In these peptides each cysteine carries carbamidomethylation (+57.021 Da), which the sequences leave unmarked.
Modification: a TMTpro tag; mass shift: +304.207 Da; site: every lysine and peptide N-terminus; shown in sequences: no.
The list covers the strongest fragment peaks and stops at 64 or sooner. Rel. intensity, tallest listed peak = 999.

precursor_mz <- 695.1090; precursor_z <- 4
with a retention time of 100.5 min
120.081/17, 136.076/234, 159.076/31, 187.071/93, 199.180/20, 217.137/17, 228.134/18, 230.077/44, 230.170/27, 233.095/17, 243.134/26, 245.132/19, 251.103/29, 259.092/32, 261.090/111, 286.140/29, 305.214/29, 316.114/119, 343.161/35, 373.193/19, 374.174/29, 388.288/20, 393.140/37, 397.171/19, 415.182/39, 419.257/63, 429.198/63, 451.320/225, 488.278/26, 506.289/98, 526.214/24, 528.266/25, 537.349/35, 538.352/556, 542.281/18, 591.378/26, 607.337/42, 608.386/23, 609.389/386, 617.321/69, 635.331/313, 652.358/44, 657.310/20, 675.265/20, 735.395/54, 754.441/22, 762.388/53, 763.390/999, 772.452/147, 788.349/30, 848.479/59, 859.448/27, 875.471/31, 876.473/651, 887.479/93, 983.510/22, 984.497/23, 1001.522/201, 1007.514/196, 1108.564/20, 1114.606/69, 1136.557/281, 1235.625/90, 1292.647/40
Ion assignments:
451.320,y1
538.352,y2
609.389,y3
772.452,y4
887.479,y5
1001.522,y6
1114.606,y7
419.257,b1
506.289,b2
635.331,b3
763.390,b4
876.473,b5
1007.514,b6
1136.557,b7
1235.625,b8
1292.647,b9
591.378,y3-18
754.441,y4-18
983.510,y6-18
984.497,y6-17
488.278,b2-18
617.321,b3-18
859.448,b5-17
607.337,a3
735.395,a4
848.479,a5
1108.564,a7
159.076,internal AS
187.071,internal GE
217.137,internal IM-28
228.134,internal IN
230.077,internal ND
233.095,internal ME-28
243.134,internal EL
245.132,internal IM
259.092,internal EE
261.090,internal ME
286.140,internal EVG
316.114,internal GEE
343.161,internal IND
373.193,internal QIM
374.174,internal IME
393.140,internal NDY
415.182,internal EVGE
429.198,internal GEEL
136.076,Imm-Y
305.214,cleaved tag
Plausible peptides: {"NSEQIMEVGEELINDYASK": 0.99}
Modified residues: only the fixed ones; Mass error: -0.6 ppm; Share of listed intensity explained: 93%; Backbone bonds with an ion: 16 of 18; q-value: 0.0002; Taxon: Rattus norvegicus; Measured neutral mass: 2776.407 Da

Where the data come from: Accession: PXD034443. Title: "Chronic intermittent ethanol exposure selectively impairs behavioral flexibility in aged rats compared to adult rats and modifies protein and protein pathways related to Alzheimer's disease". organism=Rattus norvegicus. Proteolysis: trypsin. Instrument of acquisition: Q Exactive HF.